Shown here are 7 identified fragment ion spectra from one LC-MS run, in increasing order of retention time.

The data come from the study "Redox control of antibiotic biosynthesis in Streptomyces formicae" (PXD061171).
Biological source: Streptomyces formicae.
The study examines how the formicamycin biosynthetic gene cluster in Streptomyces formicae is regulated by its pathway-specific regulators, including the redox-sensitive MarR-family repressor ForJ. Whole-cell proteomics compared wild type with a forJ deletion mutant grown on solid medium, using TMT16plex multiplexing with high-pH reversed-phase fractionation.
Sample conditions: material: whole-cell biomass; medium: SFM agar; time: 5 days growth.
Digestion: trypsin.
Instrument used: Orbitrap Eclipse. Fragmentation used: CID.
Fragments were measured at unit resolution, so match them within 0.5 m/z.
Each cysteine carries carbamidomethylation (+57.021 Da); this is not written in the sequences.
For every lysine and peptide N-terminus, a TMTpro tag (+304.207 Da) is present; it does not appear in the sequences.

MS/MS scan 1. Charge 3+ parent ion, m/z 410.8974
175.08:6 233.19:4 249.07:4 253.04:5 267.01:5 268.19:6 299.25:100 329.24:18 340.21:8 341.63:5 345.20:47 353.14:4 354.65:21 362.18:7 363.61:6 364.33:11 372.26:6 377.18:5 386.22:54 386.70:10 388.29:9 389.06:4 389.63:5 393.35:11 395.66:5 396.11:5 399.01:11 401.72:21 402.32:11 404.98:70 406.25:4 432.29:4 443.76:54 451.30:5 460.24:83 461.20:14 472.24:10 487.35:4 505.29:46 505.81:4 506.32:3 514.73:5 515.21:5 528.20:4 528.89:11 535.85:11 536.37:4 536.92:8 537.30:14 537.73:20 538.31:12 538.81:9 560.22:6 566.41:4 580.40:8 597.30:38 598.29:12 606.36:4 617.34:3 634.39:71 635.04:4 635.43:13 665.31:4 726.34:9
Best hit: TVEHDGLR (confidence 0.99)
Measured neutral mass: 1229.670 Da | Residues the ladder does not order: none
Assigned peaks: 175.08 -> y1+, 299.25 -> y5++, 345.20 -> y3+, 354.65 -> y6-H2O++, 386.22 -> b4++, 404.98 -> prec-H2O+++, 406.25 -> b1+, 443.76 -> b5++, 460.24 -> y4+, 461.20 -> y4+ isotope, 472.24 -> b6++, 487.35 -> b2-H2O+, 505.29 -> b2+, 528.89 -> b7++, 597.30 -> y5+, 598.29 -> y5+ isotope, 606.36 -> a3+, 634.39 -> b3+, 726.34 -> y6+

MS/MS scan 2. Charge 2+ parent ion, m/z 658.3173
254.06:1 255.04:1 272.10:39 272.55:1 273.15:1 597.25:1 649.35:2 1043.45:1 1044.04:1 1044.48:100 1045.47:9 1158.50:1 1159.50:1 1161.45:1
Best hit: YETACDPR (confidence 0.90)
Measured neutral mass: 1314.620 Da | Residues the ladder does not order: Y1-E2, T3-D6, P7-R8
Assigned peaks: 272.10 -> y2+, 597.25 -> b2+, 1044.48 -> b6+, 1045.47 -> b6+ isotope

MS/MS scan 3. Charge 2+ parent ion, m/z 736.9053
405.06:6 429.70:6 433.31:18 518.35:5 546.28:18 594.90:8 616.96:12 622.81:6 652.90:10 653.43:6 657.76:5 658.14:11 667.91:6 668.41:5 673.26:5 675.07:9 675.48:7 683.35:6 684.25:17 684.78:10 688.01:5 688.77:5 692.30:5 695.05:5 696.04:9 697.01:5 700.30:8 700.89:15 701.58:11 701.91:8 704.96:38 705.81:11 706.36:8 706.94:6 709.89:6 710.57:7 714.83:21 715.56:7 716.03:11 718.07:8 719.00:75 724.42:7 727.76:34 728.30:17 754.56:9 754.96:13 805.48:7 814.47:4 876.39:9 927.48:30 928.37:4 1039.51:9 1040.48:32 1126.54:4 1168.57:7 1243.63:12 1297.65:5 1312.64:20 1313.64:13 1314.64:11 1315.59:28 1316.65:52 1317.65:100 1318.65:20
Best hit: QISATAYSATR (confidence 0.99)
Measured neutral mass: 1471.796 Da | Residues the ladder does not order: S3-T5, A9-R11
Assigned peaks: 433.31 -> b1+, 518.35 -> a2+, 546.28 -> b2+, 668.41 -> y6+, 727.76 -> prec-H2O++, 805.48 -> b5+, 876.39 -> b6+, 927.48 -> y9+, 928.37 -> y9+ isotope, 1039.51 -> b7+, 1040.48 -> y10+, 1126.54 -> b8+

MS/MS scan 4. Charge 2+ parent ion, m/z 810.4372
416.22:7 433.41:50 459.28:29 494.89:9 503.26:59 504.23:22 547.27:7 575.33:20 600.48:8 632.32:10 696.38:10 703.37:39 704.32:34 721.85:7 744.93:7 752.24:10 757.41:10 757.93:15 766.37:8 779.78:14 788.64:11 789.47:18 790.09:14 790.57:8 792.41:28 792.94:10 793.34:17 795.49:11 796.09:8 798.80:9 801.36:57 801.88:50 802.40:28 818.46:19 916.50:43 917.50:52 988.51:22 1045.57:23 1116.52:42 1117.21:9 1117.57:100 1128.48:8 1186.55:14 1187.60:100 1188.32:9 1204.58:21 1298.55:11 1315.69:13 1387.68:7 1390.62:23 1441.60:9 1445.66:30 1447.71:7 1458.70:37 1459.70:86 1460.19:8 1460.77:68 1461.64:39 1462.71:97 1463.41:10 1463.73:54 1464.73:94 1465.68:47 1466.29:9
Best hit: QAAENVAESLQR (confidence 0.99)
Measured neutral mass: 1618.860 Da | Residues the ladder does not order: L10-Q11
Assigned peaks: 416.22 -> y3+, 433.41 -> b1+, 503.26 -> y4+, 547.27 -> a3+, 575.33 -> b3+, 632.32 -> y5+, 703.37 -> y6+, 801.88 -> prec-H2O++, 802.40 -> y7+, 818.46 -> b5+, 916.50 -> y8+, 917.50 -> b6+, 988.51 -> b7+, 1045.57 -> y9+, 1116.52 -> y10+, 1117.57 -> b8+, 1186.55 -> b9-H2O+, 1187.60 -> y11+, 1204.58 -> b9+, 1445.66 -> b11+

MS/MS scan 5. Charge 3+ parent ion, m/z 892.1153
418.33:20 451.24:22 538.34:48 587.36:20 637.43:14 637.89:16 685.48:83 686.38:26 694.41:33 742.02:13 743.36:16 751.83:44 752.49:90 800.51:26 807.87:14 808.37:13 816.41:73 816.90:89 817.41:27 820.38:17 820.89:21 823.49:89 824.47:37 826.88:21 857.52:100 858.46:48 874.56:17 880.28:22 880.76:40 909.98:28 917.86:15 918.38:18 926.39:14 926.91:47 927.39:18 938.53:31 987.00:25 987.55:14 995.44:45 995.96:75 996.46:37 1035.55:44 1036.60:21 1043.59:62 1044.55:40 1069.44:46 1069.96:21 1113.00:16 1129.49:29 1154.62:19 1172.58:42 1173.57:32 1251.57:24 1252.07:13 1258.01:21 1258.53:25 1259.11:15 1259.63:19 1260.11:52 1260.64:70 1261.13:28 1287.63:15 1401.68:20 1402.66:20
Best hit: IYIEPDHTNDEWGDFSK (confidence 0.99)
Measured neutral mass: 2673.324 Da | Residues the ladder does not order: Y2-E4, P5-D6, H7-T8, D10-E11
Assigned peaks: 418.33 -> b1+, 451.24 -> y1+, 538.34 -> y2+, 637.43 -> b8++, 685.48 -> y3+, 686.38 -> y3+ isotope, 694.41 -> b3+ or b9++, 751.83 -> y10++ or b10++, 800.51 -> y4+, 807.87 -> b11-NH3++ or b11-H2O++, 816.90 -> b11++, 820.89 -> y11++, 823.49 -> b4+, 824.47 -> b4+ isotope, 857.52 -> y5+, 858.46 -> y5+ isotope, 926.91 -> y13++, 995.96 -> b14++, 1035.55 -> b6+, 1036.60 -> b6+ isotope, 1043.59 -> y6+, 1044.55 -> y6+ isotope, 1069.44 -> b15++, 1113.00 -> b16++, 1129.49 -> y16++, 1154.62 -> b7-H2O+ or y7-H2O+, 1172.58 -> y7+ or b7+, 1287.63 -> y8+, 1401.68 -> y9+, 1402.66 -> y9+ isotope

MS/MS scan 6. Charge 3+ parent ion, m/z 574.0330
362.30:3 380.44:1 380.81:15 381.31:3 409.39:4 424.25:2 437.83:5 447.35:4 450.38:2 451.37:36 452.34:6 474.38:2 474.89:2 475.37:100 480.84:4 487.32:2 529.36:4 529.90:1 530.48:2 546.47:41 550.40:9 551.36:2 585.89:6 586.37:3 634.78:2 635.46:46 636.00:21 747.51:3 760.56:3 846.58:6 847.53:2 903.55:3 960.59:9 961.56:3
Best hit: ESLIVGGPLVK (confidence 0.99)
Measured neutral mass: 1719.077 Da | Residues the ladder does not order: E1-I4
Assigned peaks: 380.81 -> y4++, 409.39 -> y5++, 437.83 -> y6++, 451.37 -> y1+, 480.84 -> b7++, 529.36 -> b8++, 550.40 -> y2+, 551.36 -> y2+ isotope, 585.89 -> b9++, 635.46 -> b10++, 747.51 -> b4+, 760.56 -> y4+, 846.58 -> b5+, 847.53 -> b5+ isotope, 903.55 -> b6+, 960.59 -> b7+, 961.56 -> b7+ isotope

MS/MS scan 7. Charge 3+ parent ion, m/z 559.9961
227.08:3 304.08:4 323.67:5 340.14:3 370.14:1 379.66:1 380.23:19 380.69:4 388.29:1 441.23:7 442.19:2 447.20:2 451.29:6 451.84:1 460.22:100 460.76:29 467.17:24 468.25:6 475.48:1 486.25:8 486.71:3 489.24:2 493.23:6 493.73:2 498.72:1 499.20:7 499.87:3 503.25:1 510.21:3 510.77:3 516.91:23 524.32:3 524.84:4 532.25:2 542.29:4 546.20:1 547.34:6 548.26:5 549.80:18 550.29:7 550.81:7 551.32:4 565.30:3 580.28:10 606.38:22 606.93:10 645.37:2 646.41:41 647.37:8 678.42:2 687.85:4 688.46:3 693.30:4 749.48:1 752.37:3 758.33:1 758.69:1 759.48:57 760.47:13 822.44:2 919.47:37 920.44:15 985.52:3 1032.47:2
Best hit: EIVLPELLYER (confidence 0.99)
Measured neutral mass: 1676.966 Da | Residues the ladder does not order: E1-I2, E10-R11
Assigned peaks: 304.08 -> y2+, 380.23 -> b4++, 460.22 -> y7++, 467.17 -> y3+, 468.25 -> y3+ isotope, 516.91 -> y8++, 547.34 -> b2+, 549.80 -> b7++, 580.28 -> y4+, 606.38 -> b8++, 646.41 -> b3+, 647.37 -> b3+ isotope, 693.30 -> y5+, 759.48 -> b4+, 760.47 -> b4+ isotope, 822.44 -> y6+, 919.47 -> y7+, 920.44 -> y7+ isotope, 985.52 -> b6+